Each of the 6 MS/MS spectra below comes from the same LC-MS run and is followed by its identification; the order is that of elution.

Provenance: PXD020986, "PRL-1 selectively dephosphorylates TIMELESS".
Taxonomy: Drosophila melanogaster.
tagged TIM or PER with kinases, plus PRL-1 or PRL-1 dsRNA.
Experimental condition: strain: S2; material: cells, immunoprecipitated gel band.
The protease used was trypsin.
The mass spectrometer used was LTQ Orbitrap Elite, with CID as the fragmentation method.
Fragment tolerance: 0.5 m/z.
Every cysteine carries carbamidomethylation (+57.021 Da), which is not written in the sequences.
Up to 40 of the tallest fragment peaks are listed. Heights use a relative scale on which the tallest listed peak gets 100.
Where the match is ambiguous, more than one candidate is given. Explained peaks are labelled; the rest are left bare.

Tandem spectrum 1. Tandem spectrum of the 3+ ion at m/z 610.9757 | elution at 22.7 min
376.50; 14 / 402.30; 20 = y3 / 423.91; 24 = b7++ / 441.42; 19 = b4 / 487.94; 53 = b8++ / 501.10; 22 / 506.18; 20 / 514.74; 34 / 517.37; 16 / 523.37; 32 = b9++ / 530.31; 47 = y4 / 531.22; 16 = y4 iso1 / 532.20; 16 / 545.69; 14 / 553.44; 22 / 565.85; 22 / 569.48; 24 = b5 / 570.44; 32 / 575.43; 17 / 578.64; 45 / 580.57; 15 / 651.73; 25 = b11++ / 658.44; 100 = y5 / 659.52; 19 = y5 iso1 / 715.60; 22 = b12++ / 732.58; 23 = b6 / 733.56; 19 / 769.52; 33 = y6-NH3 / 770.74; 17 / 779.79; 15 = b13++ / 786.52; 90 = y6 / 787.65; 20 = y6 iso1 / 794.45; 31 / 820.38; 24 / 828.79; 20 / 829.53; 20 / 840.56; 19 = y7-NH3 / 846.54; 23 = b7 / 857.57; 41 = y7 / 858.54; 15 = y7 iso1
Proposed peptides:
  KPSQQYNQAQQQQVR: high
Bonds covered: 10 of 14
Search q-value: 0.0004
Observed mass: 1829.905 Da
Residues the ladder does not order: K1-Q4, V14-R15

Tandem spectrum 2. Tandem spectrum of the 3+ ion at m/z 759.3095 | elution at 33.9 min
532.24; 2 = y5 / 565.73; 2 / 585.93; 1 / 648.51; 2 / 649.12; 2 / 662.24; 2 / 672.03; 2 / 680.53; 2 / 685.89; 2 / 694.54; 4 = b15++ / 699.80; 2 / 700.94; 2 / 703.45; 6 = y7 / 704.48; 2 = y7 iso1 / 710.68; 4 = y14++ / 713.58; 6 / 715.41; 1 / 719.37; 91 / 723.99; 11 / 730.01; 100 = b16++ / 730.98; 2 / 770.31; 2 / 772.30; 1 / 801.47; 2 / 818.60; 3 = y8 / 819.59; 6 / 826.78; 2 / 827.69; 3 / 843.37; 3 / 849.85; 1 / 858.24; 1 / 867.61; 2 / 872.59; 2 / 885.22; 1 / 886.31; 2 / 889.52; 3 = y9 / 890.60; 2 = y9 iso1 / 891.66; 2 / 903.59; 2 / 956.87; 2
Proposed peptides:
  AANNTADGAAGDGDWADGNGNADR: fairly high
Bonds covered: 5 of 23
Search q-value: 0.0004
Observed mass: 2274.907 Da
Residues the ladder does not order: A1-A10, G11-W15, G18-N19, G20-R24

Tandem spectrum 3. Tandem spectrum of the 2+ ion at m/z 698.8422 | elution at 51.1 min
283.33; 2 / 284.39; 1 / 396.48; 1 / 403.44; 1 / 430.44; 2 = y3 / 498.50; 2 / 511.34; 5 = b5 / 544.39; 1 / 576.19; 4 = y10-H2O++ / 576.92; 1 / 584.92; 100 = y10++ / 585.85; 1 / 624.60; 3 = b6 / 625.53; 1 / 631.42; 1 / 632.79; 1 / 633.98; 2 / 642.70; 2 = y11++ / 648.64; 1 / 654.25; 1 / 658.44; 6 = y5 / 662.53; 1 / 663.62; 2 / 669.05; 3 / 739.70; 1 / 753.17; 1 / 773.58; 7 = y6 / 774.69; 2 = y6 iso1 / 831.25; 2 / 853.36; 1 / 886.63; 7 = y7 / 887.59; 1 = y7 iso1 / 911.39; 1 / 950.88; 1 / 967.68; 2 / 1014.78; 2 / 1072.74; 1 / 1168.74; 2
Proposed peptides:
  LDPGQLDNNPWK: high
Bonds covered: 6 of 11
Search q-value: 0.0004
Observed mass: 1395.670 Da
Residues the ladder does not order: P3-Q5, P10-K12

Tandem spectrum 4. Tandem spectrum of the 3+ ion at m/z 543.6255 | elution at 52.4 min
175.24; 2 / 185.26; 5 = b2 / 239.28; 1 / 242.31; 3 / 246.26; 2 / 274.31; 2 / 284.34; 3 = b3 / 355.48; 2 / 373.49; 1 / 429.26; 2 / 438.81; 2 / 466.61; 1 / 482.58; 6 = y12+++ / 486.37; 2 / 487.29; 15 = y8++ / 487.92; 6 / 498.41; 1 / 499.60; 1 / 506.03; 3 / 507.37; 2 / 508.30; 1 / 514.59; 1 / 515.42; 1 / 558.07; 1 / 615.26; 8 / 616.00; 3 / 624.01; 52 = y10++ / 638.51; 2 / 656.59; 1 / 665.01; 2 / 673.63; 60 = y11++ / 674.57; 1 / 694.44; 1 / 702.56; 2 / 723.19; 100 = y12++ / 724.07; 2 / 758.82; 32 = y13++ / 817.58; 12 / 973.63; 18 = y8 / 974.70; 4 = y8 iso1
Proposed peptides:
  IAVVCIPSEDELKR: high
Bonds covered: 5 of 13
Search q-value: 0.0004
Observed mass: 1627.855 Da
Residues the ladder does not order: C5-I6, P7-R14

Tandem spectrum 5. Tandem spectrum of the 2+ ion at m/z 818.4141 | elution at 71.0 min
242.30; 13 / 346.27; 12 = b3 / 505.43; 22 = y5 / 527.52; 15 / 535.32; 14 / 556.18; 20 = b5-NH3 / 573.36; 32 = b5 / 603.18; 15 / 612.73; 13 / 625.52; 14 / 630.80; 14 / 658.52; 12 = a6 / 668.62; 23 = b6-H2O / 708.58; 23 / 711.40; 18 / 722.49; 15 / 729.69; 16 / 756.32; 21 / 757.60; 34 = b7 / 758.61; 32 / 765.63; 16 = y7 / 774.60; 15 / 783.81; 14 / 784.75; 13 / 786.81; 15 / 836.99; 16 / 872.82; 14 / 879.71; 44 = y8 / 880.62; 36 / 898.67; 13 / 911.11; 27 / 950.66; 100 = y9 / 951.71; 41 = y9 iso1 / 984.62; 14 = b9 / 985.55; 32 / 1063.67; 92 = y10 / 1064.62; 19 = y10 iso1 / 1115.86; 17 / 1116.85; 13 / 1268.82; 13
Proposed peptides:
  DTENIIANLM(+15.99)GTLSK: high
Bonds covered: 7 of 14
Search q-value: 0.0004
Observed mass: 1634.814 Da
Residues the ladder does not order: D1-E3, N4-I5, G11-K15

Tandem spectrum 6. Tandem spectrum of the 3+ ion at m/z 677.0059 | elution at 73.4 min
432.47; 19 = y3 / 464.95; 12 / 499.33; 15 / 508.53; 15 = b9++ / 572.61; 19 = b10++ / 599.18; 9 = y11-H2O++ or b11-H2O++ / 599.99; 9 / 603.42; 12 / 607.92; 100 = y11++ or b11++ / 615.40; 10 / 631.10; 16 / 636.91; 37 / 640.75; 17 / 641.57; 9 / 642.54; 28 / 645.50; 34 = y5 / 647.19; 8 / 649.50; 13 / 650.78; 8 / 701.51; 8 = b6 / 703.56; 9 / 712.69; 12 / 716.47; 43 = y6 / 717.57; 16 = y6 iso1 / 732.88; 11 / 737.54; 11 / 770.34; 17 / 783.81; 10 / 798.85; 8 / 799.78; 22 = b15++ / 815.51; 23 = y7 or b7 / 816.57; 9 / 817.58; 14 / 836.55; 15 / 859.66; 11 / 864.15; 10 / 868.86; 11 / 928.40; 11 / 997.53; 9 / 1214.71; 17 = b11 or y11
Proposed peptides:
  DPNFINNLSQAVANVQER: fairly high
Bonds covered: 6 of 17
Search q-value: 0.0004
Observed mass: 2027.996 Da
Residues the ladder does not order: D1-N6, N7-S9, A11-V12, N14-V15, Q16-R18